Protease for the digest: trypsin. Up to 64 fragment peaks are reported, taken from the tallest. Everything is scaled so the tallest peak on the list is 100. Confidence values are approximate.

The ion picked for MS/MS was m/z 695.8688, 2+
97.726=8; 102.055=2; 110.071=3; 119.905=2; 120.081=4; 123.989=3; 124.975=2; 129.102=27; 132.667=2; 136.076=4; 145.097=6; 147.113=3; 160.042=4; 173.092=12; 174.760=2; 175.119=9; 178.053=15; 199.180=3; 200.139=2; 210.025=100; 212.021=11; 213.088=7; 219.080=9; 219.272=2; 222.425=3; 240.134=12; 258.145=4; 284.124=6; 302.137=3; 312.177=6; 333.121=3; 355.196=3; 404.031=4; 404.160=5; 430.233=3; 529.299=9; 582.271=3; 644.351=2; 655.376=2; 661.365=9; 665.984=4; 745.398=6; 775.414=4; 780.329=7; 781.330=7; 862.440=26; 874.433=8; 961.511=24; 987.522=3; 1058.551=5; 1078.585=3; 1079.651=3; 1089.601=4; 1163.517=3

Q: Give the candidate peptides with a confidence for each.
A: TAEKVSNPLFER
Confidence in the match: 0.99

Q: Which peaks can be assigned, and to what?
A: y1 175.119 | y5 661.365 | y6 775.414 | y7 862.440 | y8 961.511 | y9 1089.601 | b2 173.092 | b3 302.137 | b4 430.233 | b5 529.299 | y5-NH3 644.351 | b3-H2O 284.124 | a2 145.097 | imm. E 102.055 | imm. F 120.081

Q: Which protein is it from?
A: Large ribosomal subunit protein eL8z (RPL7AA, P49692), residues 15 to 26 (other genes whose proteins hold it: 1).